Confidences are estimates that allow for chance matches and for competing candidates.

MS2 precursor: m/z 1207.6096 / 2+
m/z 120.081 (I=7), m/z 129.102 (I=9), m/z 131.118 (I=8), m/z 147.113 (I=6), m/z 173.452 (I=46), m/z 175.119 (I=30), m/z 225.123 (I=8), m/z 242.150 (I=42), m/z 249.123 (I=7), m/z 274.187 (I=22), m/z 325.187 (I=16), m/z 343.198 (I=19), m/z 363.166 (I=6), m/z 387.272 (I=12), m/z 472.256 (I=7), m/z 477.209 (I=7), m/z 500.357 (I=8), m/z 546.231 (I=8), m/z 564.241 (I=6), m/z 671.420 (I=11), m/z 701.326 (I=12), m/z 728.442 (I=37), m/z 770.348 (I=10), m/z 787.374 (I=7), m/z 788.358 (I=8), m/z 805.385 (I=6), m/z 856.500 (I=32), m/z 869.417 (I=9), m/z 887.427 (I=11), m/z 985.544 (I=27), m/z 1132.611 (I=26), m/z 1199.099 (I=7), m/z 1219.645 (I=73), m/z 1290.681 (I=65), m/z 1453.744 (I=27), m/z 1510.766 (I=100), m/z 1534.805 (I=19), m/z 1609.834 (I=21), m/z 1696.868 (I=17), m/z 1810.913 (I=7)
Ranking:
- IQTFNNSVGYASFEQGGNLIVR, probability 99%
Modifications: none; Molecular formula: C107H164N30O34; Matched intensity: 85%; Backbone bonds with an ion: 18 of 21; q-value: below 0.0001; Source protein: CRISPR-associated protein, Cas5, TM1800 family (SMUL_1143, A0AA86ALG8); Organism: Sulfurospirillum multivorans; Precursor neutral mass: 2413.205 Da; Order not fixed by the main ion series: I1-Q2, F4-N5, G17-N18
Fragment assignments: 120.081 [immonium F], 175.119 [y1], 225.123 [b2-NH3], 242.150 [b2], 249.123 [internal TF], 274.187 [y2], 325.187 [b3-H2O], 343.198 [b3], 363.166 [internal TFN], 387.272 [y3], 472.256 [b4-H2O], 477.209 [internal TFNN], 500.357 [y4], 671.420 [y6], 701.326 [b6-NH3], 728.442 [y7], 787.374 [b7-H2O], 788.358 [b7-NH3], 805.385 [b7], 856.500 [y8], 887.427 [b8-NH3], 985.544 [y9], 1132.611 [y10], 1199.099 [prec-NH3^2], 1219.645 [y11], 1290.681 [y12], 1453.744 [y13], 1510.766 [y14], 1609.834 [y15], 1696.868 [y16], 1810.913 [y17]

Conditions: The study's record names Sulfurospirillum multivorans and Sulfurospirillum cavolei NBRC 109482. Conditions of this sample: material: cells; extract: crude extract, short SDS gel cleanup. Digestion of the proteins employed trypsin. Instrument: Orbitrap Fusion, HCD.